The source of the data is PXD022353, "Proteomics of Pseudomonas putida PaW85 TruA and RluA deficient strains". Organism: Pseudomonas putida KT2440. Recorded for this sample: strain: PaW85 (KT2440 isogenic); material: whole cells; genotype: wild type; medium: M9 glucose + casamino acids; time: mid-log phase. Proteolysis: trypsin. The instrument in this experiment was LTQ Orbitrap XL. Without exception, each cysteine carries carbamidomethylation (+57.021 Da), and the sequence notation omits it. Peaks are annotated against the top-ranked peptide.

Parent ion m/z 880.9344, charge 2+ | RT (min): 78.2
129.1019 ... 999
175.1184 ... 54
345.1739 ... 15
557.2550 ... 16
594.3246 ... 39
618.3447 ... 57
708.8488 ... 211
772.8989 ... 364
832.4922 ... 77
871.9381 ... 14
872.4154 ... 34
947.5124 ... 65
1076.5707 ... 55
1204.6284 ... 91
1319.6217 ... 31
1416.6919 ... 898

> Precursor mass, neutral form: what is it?
The calculation (m/z − 1.00728) × 2 returns 1759.854 Da.

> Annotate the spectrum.
175.1184 (y1 +R); 618.3447 (y6); 832.4922 (y8 +TL); 947.5124 (y9 +D); 1076.5707 (y10 +E); 1204.6284 (y11 +Q); 1319.6217 (y12 +D); 1416.6919 (y13 +P); 708.8488 (y13^2+); 772.8989 (y14^2+ +K); 345.1739 (b3 +SEK); 557.2550 (b5 +PD); 871.9381 (precursor-H2O^2+); 872.4154 (precursor-NH3^2+)

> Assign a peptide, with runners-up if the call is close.
SEKPDQEDTLTSGVVR (prob. 99%)

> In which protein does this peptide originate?
Cold shock DNA-binding domain protein (PP_0636, Q88Q61), residues 2 to 17.

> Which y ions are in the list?
y1, y6, y8, y9, y10, y11, y12, y13 and y14.